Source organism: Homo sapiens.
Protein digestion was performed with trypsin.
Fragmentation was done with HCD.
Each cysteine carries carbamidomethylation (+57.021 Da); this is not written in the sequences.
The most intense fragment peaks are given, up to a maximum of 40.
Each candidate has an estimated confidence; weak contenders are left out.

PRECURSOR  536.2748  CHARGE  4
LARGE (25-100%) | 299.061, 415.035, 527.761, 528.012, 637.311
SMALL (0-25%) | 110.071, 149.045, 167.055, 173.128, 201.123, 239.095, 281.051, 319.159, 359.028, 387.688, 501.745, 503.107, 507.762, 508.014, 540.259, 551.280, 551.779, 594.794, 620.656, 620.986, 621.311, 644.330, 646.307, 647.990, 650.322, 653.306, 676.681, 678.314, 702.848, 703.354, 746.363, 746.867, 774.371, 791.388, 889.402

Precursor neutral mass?
Applying (m/z − 1.00728) × 4 yields 2141.070 Da.

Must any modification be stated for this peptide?
No, nothing to report.

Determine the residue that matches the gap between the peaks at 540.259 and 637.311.
The observed gap, 97.052, agrees with the residue mass of proline (P), 97.053.

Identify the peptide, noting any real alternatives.
NPADRLSLSSVLDHPFMSR
Posterior probability: 0.99

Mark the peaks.
637.311 = y(5), 319.159 = y(5)++, 507.762 = y(18)++++, 501.745 = y(8)++, 644.330 = y(17)+++, 594.794 = y(10)++, 508.014 = y(18)++++ M+1, 110.071 = H immonium, 540.259 = y(4), 620.986 = y(16)+++ M+1, 551.779 = y(9)++ M+1, 676.681 = y(18)+++, 551.280 = y(9)++, 650.322 = b(6)-NH3, 889.402 = y(7), 387.688 = y(6)++, 774.371 = y(6), 620.656 = y(16)+++